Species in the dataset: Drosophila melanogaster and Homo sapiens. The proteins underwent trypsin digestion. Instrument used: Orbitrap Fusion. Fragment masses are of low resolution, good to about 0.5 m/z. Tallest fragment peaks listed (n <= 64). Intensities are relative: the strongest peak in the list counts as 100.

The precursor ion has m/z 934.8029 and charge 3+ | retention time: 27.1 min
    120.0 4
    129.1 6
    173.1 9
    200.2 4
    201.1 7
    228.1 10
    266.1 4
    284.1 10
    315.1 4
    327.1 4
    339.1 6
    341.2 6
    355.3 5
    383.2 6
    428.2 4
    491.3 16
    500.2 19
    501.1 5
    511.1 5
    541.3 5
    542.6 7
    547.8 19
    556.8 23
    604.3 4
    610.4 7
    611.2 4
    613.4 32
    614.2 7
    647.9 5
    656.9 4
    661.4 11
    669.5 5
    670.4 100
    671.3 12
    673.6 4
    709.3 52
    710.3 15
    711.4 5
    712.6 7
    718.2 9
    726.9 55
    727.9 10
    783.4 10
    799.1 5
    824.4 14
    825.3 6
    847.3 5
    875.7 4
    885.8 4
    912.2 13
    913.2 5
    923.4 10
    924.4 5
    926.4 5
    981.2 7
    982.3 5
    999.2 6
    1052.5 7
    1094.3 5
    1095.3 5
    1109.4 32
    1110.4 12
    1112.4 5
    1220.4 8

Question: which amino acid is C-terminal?
K, lysine.

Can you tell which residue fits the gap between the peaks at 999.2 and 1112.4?
With a residue mass of 113.1, leucine or isoleucine (L/I) matches the gap of 113.2.

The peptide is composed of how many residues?
Peptide length = 24 residues.

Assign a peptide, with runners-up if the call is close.
SNHHC[+57.0215]YISILNIIQGEVDPTQVHK 0.99

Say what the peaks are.
670.4 -> b11^2, 726.9 -> b12^2, 709.3 -> y6, 1109.4 -> y10, 613.4 -> b10^2, 556.8 -> b9^2, 500.2 -> b8^2, 547.8 -> b9-H2O^2, 491.3 -> b8-H2O^2, 710.3 -> y6 M+1, 824.4 -> y7, 912.2 -> b7, 1110.4 -> y10 M+1, 661.4 -> b11-H2O^2, 284.1 -> y2, 783.4 -> b13^2, 923.4 -> y8, 718.2 -> b12-H2O^2 or b12-NH3^2, 1220.4 -> y11-NH3, 1052.5 -> y9, 129.1 -> y1-H2O, 825.3 -> y7 M+1, 999.2 -> b8, 339.1 -> b3, 383.2 -> y3, 1094.3 -> b9-H2O, 847.3 -> b14^2, 924.4 -> y8 M+1, 913.2 -> b7 M+1, 511.1 -> y4, 1112.4 -> b9, 355.3 -> y6^2, 799.1 -> b6, 266.1 -> y2-H2O

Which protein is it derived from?
Tubulin gamma-1 chain (gammaTub23C, P23257, Drosophila melanogaster), residues 317 to 340.